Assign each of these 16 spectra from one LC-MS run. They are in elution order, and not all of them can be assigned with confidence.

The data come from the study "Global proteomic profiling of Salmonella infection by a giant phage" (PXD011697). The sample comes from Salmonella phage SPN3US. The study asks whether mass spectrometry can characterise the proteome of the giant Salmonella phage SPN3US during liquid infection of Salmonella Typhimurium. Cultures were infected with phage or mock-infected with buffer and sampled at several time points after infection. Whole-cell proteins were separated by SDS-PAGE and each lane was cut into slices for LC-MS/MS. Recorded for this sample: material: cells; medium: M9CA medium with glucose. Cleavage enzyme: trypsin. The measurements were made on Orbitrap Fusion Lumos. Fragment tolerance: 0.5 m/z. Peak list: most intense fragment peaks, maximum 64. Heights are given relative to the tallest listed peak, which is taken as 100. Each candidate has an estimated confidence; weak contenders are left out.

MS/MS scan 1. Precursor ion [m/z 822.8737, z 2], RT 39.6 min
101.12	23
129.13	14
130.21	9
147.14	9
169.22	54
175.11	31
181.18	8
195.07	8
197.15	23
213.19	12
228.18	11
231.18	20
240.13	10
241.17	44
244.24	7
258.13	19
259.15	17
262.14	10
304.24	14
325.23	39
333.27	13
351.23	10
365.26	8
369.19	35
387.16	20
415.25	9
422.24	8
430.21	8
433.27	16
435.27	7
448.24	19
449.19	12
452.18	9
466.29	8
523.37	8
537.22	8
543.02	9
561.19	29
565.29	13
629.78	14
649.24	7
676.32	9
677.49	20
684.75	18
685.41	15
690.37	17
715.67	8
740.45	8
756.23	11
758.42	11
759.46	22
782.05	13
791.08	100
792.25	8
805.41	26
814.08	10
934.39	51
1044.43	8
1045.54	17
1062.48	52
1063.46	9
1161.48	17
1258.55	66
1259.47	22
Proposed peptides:
- EEQPVQE(me)TEQEER - medium
- EEQPVQETE(me)QEER - very low
The doubt is over which residue is modified.
Peak annotations (best match): 175.11 [y1] | 231.18 [a2] | 241.17 [b2-H2O] | 304.24 [y2] | 369.19 [b3-H2O] | 387.16 [b3] | 415.25 [y3-H2O] | 433.27 [y3] | 561.19 [y4] | 565.29 [b5-H2O] | 629.78 [y10++] | 690.37 [y5] | 758.42 [y12++] | 814.08 [precursor-H2O++] | 934.39 [y7] | 1044.43 [y8-H2O] | 1062.48 [y8] | 1063.46 [y8 isotope] | 1161.48 [y9] | 1258.55 [y10] | 1259.47 [y10 isotope]

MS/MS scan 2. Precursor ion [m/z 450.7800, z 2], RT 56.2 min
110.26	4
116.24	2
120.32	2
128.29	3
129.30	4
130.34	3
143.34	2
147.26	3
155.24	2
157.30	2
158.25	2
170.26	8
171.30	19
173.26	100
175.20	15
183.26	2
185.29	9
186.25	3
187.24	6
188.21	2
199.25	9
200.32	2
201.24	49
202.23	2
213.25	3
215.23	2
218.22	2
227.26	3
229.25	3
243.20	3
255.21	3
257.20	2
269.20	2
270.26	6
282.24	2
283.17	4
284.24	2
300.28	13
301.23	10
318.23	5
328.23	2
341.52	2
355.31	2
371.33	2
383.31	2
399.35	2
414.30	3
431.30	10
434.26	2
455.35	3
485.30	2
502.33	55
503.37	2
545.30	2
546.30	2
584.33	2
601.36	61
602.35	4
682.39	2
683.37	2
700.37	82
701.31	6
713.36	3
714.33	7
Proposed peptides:
- SIVVAIE(me)R - fairly high
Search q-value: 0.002
Order not shown by the fragments: S1-I2
Peak annotations: 173.26 [a2] | 175.20 [y1] | 183.26 [b2-H2O] | 201.24 [b2] | 282.24 [b3-H2O] | 300.28 [b3] | 318.23 [y2] | 414.30 [y3-NH3] | 431.30 [y3] | 485.30 [y4-NH3] | 502.33 [y4] | 503.37 [y4 isotope] | 601.36 [y5] | 602.35 [y5 isotope] | 700.37 [y6] | 701.31 [y6 isotope]

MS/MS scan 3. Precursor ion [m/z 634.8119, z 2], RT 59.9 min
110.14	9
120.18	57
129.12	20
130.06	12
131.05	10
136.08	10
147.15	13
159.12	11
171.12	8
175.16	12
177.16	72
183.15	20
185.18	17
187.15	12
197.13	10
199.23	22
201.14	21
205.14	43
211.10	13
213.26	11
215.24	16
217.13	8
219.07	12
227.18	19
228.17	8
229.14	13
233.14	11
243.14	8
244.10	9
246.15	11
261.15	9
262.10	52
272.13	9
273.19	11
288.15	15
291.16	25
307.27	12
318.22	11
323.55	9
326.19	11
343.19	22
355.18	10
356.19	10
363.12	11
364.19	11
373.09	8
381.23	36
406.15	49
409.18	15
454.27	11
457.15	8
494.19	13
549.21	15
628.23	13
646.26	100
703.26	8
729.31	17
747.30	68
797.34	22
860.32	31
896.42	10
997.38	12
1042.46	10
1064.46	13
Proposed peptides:
- GFGFITPE(me)DGSK - fairly high
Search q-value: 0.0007
Order not shown by the fragments: G1-F2, G10-S11
Peak annotations: 120.18 [Imm-F] | 129.12 [y1-H2O] | 147.15 [y1] | 177.16 [a2] | 187.15 [b2-H2O] | 205.14 [b2] | 217.13 [y2-NH3] | 244.10 [b3-H2O] | 262.10 [b3] | 291.16 [y3] | 381.23 [a4] | 406.15 [y4] | 409.18 [b4] | 494.19 [a5] | 549.21 [y5] | 628.23 [y6-H2O] | 646.26 [y6] | 703.26 [b7-NH3] | 729.31 [y7-H2O] | 747.30 [y7] | 860.32 [y8] | 1064.46 [y10]

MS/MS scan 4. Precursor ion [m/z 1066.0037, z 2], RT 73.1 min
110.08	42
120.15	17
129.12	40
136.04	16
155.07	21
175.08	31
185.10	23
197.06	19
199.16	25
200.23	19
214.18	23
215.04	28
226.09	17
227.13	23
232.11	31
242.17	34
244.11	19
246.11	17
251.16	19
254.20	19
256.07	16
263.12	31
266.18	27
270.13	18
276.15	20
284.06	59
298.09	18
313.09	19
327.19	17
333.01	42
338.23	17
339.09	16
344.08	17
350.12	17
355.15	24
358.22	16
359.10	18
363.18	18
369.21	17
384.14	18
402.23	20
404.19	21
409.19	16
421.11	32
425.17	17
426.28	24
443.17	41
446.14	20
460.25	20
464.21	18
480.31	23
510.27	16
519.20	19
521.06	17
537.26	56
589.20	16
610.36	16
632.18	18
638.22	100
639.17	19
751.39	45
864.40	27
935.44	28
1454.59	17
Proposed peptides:
- AC(cam)DGC(cam)LN(deam)GEFAALITGPVHK - fairly high
Order not shown by the fragments: A1-C2, D3-G4, C5-L6, N7-A11, P17-V18, H19-K20
Peak annotations: 110.08 [Imm-H] | 120.15 [Imm-F] | 129.12 [y1-H2O] | 214.18 [b2-H2O] | 232.11 [b2] | 266.18 [y2-H2O] | 284.06 [y2] | 404.19 [b4] | 480.31 [y4] | 519.20 [y5-H2O] | 537.26 [y5] | 638.22 [y6] | 639.17 [y6 isotope] | 751.39 [y7] | 864.40 [y8] | 935.44 [y9] | 1454.59 [y14]

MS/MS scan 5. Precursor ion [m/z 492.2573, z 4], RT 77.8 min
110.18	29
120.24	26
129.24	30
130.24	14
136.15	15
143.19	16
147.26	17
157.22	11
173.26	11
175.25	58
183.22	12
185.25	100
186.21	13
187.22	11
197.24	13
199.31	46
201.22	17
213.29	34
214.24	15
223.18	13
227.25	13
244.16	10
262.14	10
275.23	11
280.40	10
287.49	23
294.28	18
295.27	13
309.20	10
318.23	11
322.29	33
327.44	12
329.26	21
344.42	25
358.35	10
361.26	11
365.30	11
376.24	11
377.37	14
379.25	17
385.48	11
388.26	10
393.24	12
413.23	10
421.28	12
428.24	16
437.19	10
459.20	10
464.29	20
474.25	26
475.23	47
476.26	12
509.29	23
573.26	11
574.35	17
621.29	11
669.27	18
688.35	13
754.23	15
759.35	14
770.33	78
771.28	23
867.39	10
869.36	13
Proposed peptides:
- LIIC(cam)DHLDLLANHDFR selected as M+1 - high
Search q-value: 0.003
Order not shown by the fragments: I3-L10
Peak annotations: 110.18 [Imm-H] | 120.24 [Imm-F] | 157.22 [y1-H2O] | 175.25 [y1] | 199.31 [a2] | 227.25 [b2] | 322.29 [y2] | 437.19 [y3] | 574.35 [y4] | 688.35 [y5] | 759.35 [y6]

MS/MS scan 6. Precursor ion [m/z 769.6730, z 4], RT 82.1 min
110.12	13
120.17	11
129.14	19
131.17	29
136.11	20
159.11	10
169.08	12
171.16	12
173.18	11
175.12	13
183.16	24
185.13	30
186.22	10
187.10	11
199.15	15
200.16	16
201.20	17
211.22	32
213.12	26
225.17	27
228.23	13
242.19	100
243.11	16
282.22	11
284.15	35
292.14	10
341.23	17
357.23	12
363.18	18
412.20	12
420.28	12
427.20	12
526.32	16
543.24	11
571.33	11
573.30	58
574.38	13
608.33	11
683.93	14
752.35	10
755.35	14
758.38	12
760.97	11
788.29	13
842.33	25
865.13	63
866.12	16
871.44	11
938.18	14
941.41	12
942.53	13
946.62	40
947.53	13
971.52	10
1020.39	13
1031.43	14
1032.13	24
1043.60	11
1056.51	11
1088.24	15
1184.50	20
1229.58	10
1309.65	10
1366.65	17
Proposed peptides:
- IQVTGSEGELGIYPGHAPLLTAIK(cam)PGMIR - medium
Peak annotations: 110.12 [Imm-H] | 136.11 [Imm-Y] | 175.12 [y1] | 225.17 [b2-NH3] | 242.19 [b2] | 341.23 [b3] | 573.30 [y5] | 574.38 [y5 isotope] | 683.93 [y12++] | 755.35 [b8-NH3] | 758.38 [y6] | 788.29 [y14++] | 865.13 [y16++] | 871.44 [y7] | 942.53 [y8] | 946.62 [y17++] | 1031.43 [y19++] | 1043.60 [y9] | 1088.24 [y20++] | 1184.50 [b12] | 1366.65 [y12]

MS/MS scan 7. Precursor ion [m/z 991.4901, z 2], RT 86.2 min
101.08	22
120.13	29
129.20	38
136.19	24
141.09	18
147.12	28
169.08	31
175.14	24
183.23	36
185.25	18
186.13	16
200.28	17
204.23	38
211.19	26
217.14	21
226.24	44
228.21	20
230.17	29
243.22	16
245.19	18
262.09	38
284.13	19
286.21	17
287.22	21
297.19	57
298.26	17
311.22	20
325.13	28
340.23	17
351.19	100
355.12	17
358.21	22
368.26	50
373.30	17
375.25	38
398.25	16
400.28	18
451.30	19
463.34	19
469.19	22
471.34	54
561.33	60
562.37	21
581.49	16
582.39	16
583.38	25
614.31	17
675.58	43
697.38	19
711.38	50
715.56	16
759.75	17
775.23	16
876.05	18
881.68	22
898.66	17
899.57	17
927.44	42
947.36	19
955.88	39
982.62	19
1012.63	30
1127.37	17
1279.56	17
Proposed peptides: unidentified

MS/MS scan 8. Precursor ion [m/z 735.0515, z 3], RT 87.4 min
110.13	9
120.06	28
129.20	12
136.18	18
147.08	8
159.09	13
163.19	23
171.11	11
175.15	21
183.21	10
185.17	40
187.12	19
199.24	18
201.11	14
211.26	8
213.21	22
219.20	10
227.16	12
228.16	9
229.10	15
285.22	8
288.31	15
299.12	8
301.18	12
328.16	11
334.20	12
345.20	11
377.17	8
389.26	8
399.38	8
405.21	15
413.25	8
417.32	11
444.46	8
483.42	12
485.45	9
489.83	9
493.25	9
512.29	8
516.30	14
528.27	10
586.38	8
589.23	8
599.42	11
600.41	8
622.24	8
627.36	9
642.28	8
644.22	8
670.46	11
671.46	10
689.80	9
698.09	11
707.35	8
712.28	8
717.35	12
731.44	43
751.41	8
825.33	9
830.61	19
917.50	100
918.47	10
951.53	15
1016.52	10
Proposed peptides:
- VLDW(kyn)AAEGLNNVSVSQVELR - fairly high
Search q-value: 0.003
Order not shown by the fragments: V1-L2, W4-A5, A6-N11, S15-Q16
Peak annotations: 175.15 [y1] | 185.17 [a2] | 213.21 [b2] | 288.31 [y2] | 328.16 [b3] | 417.32 [y3] | 516.30 [y4] | 528.27 [b10-H2O++] | 589.23 [b5] | 627.36 [y5-NH3] | 642.28 [b6-H2O] | 731.44 [y6] | 830.61 [y7] | 917.50 [y8] | 918.47 [y8 isotope] | 1016.52 [y9]

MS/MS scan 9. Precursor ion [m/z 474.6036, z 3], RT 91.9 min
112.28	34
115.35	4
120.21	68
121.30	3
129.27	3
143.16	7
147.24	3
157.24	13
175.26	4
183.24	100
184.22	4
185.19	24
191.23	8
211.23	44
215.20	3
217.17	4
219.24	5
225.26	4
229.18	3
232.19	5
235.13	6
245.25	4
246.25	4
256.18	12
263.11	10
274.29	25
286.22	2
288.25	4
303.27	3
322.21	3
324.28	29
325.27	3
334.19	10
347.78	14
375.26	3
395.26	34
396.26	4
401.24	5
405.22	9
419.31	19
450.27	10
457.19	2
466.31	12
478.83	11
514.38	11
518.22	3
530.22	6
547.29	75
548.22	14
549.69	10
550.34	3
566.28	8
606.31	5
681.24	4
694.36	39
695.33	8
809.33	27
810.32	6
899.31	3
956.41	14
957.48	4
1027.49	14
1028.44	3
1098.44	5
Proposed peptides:
- (+26)-ALLAAFDFPFRK - fairly high
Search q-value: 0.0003
Order not shown by the fragments: A1-L2, R11-K12
Peak annotations: 120.21 [Imm-F] | 183.24 [a2] | 211.23 [b2] | 274.29 [y4++] | 286.22 [y2-NH3] | 303.27 [y2] | 324.28 [b3] | 347.78 [y5++] | 395.26 [b4] | 405.22 [y6++] | 450.27 [y3] | 466.31 [b5] | 478.83 [y7++] | 514.38 [y8++] | 547.29 [y4] | 548.22 [y4 isotope] | 549.69 [y9++] | 606.31 [y10++] | 694.36 [y5] | 695.33 [y5 isotope] | 809.33 [y6] | 810.32 [y6 isotope] | 956.41 [y7] | 957.48 [y7 isotope] | 1027.49 [y8] | 1028.44 [y8 isotope] | 1098.44 [y9]

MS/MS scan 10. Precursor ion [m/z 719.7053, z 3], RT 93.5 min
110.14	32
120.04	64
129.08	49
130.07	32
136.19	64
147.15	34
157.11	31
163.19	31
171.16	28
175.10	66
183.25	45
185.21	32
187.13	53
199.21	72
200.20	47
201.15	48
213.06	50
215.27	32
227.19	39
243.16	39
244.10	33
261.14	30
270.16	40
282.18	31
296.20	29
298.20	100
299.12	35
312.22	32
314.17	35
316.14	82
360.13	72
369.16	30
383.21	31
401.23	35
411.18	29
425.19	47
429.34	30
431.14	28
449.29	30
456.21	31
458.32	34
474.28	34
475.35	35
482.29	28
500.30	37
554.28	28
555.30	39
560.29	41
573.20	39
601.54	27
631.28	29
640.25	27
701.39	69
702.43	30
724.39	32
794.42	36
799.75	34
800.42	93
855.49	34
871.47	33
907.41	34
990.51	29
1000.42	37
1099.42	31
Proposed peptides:
- DSLLEPTTTVVEM(ox)VAELHR selected as M+1 - high
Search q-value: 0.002
Order not shown by the fragments: D1-L3, L4-E5, P6-V10, V14-A15
Peak annotations: 110.14 [Imm-H] | 175.10 [y1] | 312.22 [y2] | 316.14 [b3] | 411.18 [b4-H2O] | 425.19 [y3] | 429.34 [b4 or b8++] | 554.28 [y4] | 724.39 [y6] | 799.75 [y14++] | 871.47 [y7] | 1000.42 [y8] | 1099.42 [y9]

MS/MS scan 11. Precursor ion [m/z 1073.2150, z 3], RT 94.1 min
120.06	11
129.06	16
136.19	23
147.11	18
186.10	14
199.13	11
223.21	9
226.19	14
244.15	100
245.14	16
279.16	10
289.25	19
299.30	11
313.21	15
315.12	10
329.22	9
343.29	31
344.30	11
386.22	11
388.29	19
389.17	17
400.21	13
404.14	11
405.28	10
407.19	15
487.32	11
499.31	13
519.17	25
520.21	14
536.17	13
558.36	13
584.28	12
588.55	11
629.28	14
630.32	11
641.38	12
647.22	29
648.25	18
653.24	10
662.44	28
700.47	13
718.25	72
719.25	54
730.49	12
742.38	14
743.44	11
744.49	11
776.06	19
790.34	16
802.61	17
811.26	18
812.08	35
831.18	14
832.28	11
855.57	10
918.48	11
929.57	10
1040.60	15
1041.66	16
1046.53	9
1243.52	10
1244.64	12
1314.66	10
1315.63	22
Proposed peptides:
- HIGPDAAQQQEM(ox)LN(deam)AVGAESLNALTGQIVPK - low
- HIGPDAAQQQEM(ox)LNAVGAESLNALTGQIVPK selected as M+1 - very low
- HIGPDAAQQQEM(ox)LNAVGAESLN(deam)ALTGQIVPK - very low
Peak annotations (best match): 129.06 [y1-H2O] | 147.11 [y1] | 223.21 [a2] | 226.19 [y2-H2O] | 244.15 [y2] | 343.29 [y3] | 584.28 [y5] | 588.55 [b11++] | 641.38 [y6] | 718.25 [b13++] | 742.38 [y7] | 776.06 [b14++] | 790.34 [b8] | 811.26 [b15++] | 855.57 [y8] | 918.48 [b9] | 1040.60 [y10] | 1046.53 [b10] | 1314.66 [y25++]

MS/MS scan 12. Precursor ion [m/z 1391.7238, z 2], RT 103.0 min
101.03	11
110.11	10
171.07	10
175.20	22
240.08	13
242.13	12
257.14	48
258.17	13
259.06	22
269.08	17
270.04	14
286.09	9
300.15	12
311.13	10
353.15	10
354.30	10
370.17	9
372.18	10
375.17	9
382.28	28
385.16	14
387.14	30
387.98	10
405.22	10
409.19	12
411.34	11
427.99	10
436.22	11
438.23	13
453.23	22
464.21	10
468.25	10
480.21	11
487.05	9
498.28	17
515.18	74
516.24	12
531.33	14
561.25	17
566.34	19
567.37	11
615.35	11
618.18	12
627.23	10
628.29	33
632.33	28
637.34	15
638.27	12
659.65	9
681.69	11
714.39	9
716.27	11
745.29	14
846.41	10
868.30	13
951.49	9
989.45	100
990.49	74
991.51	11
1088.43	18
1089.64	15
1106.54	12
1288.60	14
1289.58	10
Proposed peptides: unidentified

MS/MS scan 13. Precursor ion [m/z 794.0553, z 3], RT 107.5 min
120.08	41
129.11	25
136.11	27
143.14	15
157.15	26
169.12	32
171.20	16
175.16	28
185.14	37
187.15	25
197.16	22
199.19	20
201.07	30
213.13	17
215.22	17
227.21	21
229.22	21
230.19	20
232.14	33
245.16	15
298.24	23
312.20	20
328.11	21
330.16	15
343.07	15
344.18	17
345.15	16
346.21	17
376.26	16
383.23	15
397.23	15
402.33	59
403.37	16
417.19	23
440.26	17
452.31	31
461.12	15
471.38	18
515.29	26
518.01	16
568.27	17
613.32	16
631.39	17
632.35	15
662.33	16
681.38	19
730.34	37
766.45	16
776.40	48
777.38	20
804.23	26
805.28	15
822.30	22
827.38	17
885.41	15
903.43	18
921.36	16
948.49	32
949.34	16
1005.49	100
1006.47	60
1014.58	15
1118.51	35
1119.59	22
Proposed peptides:
- NTM(ox)DN(deam)GATVLDILGGDNFIGLGR - medium
- N(deam)TM(ox)DNGATVLDILGGDNFIGLGR - very low
The doubt is over which residue is modified.
Peak annotations (best match): 120.08 [Imm-F] | 157.15 [y1-H2O] | 175.16 [y1] | 232.14 [y2] | 402.33 [y4] | 403.37 [y4 isotope] | 461.12 [b4-NH3] | 515.29 [y5] | 662.33 [y6] | 730.34 [y14++] | 776.40 [y7] | 777.38 [y7 isotope] | 804.23 [b8-H2O] | 822.30 [b8] | 903.43 [b9-H2O] | 921.36 [b9] | 948.49 [y9] | 949.34 [y9 isotope] | 1005.49 [y10] | 1006.47 [y10 isotope] | 1118.51 [y11] | 1119.59 [y11 isotope]

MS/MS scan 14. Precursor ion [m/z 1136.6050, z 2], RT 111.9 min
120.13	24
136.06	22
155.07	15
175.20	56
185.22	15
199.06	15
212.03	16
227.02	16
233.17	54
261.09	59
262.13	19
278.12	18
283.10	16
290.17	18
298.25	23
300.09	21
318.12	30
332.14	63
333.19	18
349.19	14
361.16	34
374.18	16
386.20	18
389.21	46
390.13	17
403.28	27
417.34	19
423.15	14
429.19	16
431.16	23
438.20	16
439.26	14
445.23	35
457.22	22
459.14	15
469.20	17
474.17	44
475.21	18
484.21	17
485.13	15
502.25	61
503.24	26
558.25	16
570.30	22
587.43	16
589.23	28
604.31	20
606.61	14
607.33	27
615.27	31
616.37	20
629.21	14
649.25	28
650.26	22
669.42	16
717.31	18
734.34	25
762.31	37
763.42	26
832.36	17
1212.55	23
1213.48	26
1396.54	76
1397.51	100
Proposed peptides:
- LFIGPYALPSPPWGSVWLDR selected as M+1 - high
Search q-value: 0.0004
Order not shown by the fragments: L1-F2, P5-A7, P9-S10, P11-W13, G14-V16, W17-L18
Peak annotations: 120.13 [Imm-F] | 136.06 [Imm-Y] | 175.20 [y1] | 233.17 [a2] | 261.09 [b2] | 290.17 [y2] | 374.18 [b3] | 386.20 [y3-NH3] | 403.28 [y3 or a4] | 431.16 [b4] | 589.23 [y4] | 734.34 [a7] | 762.31 [b7] | 832.36 [y7] | 1212.55 [y10] | 1396.54 [y12]

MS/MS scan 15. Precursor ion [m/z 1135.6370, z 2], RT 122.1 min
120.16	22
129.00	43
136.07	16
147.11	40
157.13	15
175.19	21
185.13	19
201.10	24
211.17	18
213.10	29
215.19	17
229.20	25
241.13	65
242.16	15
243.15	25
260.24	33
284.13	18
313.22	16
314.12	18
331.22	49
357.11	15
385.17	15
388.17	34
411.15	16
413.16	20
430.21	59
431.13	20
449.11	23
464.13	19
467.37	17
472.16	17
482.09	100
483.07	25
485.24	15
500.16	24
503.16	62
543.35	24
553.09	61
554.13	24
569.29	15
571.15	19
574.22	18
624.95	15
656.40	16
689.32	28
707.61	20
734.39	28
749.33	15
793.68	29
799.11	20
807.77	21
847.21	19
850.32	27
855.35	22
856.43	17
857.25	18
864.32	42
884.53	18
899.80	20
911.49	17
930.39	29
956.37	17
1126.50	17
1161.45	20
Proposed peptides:
- (+26)-VDFDADKLKENLEALLVALK - fairly high
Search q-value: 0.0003
Order not shown by the fragments: V1-D2, K7-L8, K9-A14
Peak annotations: 120.16 [Imm-F] | 129.00 [y1-H2O] | 147.11 [y1] | 213.10 [a2] | 241.13 [b2] | 243.15 [y2-NH3] | 260.24 [y2] | 313.22 [y3-H2O] | 331.22 [y3] | 388.17 [b3] | 430.21 [y4] | 431.13 [y4 isotope] | 485.24 [b4-H2O] | 503.16 [b4] | 543.35 [y5] | 574.22 [b5] | 656.40 [y6] | 689.32 [b6] | 884.53 [y16++] | 930.39 [b8] | 1126.50 [precursor-H2O++]

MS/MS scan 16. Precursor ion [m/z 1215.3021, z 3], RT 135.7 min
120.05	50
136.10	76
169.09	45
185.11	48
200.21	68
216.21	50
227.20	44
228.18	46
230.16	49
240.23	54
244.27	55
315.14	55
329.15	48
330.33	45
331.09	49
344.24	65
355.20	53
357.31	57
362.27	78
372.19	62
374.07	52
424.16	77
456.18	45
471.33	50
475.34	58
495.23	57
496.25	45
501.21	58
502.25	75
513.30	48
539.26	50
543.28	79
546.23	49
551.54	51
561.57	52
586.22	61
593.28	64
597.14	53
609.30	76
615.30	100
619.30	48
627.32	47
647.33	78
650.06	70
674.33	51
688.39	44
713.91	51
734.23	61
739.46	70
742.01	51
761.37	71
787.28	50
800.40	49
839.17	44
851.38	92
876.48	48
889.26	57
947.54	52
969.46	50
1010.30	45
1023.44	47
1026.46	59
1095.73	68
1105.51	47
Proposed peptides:
- LYM(ox)NAELPAATTTVQGLFAITNLSASAAASTAISQK selected as M+2 - fairly high
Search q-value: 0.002
Order not shown by the fragments: L1-M3, N4-A5, E6-L7, P8-F18, A19-S24, A25-S26, A28-S30, S34-K36
Peak annotations: 120.05 [Imm-F] | 136.10 [Imm-Y] | 362.27 [y3] | 424.16 [b3] | 475.34 [y4] | 546.23 [y5] | 609.30 [b5] | 647.33 [y6] | 851.38 [b7] | 876.48 [y9] | 947.54 [y10] | 969.46 [b18++] | 1105.51 [y12]